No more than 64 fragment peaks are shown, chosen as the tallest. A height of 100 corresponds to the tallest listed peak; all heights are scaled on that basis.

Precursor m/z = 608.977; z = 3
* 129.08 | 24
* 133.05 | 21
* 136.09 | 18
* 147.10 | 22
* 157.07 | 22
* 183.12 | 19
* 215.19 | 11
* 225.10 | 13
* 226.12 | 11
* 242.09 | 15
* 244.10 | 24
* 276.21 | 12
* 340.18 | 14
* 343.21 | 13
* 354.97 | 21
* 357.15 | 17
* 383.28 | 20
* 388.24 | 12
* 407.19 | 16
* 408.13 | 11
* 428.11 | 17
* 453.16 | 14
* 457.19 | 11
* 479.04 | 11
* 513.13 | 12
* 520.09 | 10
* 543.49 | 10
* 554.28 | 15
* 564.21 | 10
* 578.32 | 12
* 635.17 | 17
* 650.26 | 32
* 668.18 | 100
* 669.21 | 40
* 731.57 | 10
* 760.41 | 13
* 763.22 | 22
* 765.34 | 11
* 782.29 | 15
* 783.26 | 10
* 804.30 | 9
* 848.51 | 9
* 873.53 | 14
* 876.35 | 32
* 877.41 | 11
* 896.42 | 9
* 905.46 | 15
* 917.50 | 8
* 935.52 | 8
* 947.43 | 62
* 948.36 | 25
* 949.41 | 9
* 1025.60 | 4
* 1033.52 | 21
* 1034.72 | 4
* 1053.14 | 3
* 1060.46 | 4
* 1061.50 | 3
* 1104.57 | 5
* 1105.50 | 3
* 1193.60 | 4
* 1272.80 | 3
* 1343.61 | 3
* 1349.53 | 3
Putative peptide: SHDITNPLALQDLMEK
Probability correct: 0.99
Calculated mass: 1823.9087 Da | Bonds covered: 14 of 15 | Neutral mass: 1823.909 Da | Order not fixed by the main ion series: S1-H2
Identified fragments: 129.08 -> y_1-18, 147.10 -> y_1, 225.10 -> b_2, 276.21 -> y_2, 340.18 -> b_3, 383.28 -> b_7^2, 407.19 -> y_3, 453.16 -> b_4, 520.09 -> y_4, 554.28 -> b_5, 635.17 -> y_5, 650.26 -> b_6-18, 668.18 -> b_6, 669.21 -> b_6 M+1, 763.22 -> y_6, 765.34 -> b_7, 876.35 -> y_7, 877.41 -> y_7 M+1, 947.43 -> y_8, 948.36 -> y_8 M+1, 1060.46 -> y_9, 1061.50 -> y_9 M+1

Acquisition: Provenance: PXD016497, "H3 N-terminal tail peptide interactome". Organism: Xenopus laevis. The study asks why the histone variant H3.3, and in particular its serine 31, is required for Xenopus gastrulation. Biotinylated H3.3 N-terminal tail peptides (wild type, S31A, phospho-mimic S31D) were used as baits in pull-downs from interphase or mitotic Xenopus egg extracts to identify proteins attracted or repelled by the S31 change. Conditions of this sample: material: egg extract; extract: biotinylated H3.3 N-terminal tail peptide pull-down, streptavidin beads. Digest: trypsin. How were the spectra acquired? On Orbitrap Fusion, using HCD. Expect fragment mass errors of up to 0.5 m/z.